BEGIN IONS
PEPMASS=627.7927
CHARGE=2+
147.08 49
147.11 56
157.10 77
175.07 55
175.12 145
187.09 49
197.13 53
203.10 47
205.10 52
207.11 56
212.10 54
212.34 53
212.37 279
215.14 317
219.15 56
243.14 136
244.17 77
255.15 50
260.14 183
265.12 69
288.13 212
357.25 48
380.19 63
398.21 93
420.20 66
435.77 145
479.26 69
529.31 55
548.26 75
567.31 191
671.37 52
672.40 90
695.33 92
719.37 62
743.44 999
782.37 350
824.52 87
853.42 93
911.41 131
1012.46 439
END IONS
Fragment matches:
* 175.12 = y1 +R
* 420.20 = y3 +MN
* 548.26 = y4 +Q
* 695.33 = y5 +F
* 782.37 = y6 +S
* 911.41 = y7 +E
* 1012.46 = y8 +T
* 243.14 = b2 +LE
* 215.14 = a2
Proposed peptide: LETESFQMNR - near certain
Modified residues: none; Monoisotopic mass: 1253.5710 Da; Share of listed intensity explained: 33%; Backbone bonds with an ion: 7 of 9; Protein: Acetyl-CoA carboxylase 1 (ACACA, Q13085); Protein's organism: Homo sapiens; Termini: one end was not made by the enzyme; Residues the ladder does not order: L1-E2, M8-N9

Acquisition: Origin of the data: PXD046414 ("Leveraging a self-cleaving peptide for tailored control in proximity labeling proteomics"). Derived from Homo sapiens. Recorded for this sample: material: cells; extract: streptavidin pull-down of biotinylated proteins. Digestion of the proteins employed trypsin. Spectra were acquired on Q Exactive HF. Fragments with a clear isotope pattern were recalculated as singly charged ions.